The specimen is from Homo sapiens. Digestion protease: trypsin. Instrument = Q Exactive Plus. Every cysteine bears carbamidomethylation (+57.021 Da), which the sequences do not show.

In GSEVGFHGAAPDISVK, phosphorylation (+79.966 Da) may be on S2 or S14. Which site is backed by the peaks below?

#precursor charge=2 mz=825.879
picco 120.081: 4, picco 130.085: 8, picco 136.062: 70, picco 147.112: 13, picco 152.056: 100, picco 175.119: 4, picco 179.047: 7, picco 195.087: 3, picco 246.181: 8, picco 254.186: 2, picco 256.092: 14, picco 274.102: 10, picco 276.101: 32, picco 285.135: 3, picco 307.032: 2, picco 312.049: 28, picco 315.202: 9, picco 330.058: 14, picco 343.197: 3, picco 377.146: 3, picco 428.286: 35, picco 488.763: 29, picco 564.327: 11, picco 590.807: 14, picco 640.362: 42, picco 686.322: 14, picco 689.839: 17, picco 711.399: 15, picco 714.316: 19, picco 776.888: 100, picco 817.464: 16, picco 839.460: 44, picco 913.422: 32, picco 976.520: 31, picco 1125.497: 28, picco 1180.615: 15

The signal assigned to b(7) at 714.316, b(10) at 913.422 and b(12) at 1125.497 is compatible with S14 and not with S2. GSEVGFHGAAPDIS[Phospho]VK, with S14 as the site.

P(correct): 99%
Identified fragments: 776.89 -> prec-H3PO4^2, 839.46 -> y(9)-H3PO4, 640.36 -> y(6)-H3PO4, 428.29 -> y(4)-H3PO4, 913.42 -> b(10), 976.52 -> y(10)-H3PO4, 488.76 -> y(10)-H3PO4^2, 1125.50 -> b(12), 714.32 -> b(7), 1180.62 -> y(12)-H3PO4, 711.40 -> y(7)-H3PO4, 590.81 -> y(12)-H3PO4^2, 686.32 -> a(7), 256.09 -> b(3)-H2O, 147.11 -> y(1), 274.10 -> b(3), 315.20 -> y(3)-H3PO4, 246.18 -> y(2), 130.09 -> y(1)-NH3, 120.08 -> imm(F), 285.14 -> int. FH, 195.09 -> int. HG